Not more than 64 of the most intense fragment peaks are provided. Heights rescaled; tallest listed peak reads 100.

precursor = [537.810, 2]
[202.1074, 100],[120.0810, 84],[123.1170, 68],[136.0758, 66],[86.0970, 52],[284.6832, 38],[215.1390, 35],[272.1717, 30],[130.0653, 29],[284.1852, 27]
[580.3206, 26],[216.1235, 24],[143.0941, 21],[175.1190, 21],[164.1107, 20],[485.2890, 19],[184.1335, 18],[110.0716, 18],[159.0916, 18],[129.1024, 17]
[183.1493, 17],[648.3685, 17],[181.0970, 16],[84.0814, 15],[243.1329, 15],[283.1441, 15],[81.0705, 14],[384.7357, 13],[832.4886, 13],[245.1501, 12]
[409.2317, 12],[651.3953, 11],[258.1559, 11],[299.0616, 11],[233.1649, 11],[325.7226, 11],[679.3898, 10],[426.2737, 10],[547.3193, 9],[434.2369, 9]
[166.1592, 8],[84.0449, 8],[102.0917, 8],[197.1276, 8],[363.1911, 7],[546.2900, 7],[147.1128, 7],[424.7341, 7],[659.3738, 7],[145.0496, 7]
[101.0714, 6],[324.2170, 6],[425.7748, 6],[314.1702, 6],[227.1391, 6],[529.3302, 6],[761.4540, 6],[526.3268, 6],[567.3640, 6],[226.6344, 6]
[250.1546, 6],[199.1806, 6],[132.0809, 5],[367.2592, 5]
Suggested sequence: EIALTLATSR 0.99
Elemental formula: C46H83N13O16
Intensity explained: 17%
Bonds covered: 6 of 9
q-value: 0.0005
Protein match: Prohibitin (Phb1, D7FVV6)
Protein positions: 245-254
Measured neutral mass: 1073.605 Da
Ion assignments:
mz,ion
84.0449,Imm-E-H2O
86.0970,Imm-L/I
175.1190,y1
215.1390,a2
243.1329,b2
314.1702,b3
434.2369,y4
547.3193,y5
648.3685,y6
761.4540,y7
832.4886,y8

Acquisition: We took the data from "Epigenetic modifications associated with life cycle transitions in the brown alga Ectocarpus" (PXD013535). The specimen is from Ectocarpus siliculosus. Proteolytic enzyme: trypsin. Instrument used: Q Exactive HF-X. Fragmentation used: HCD.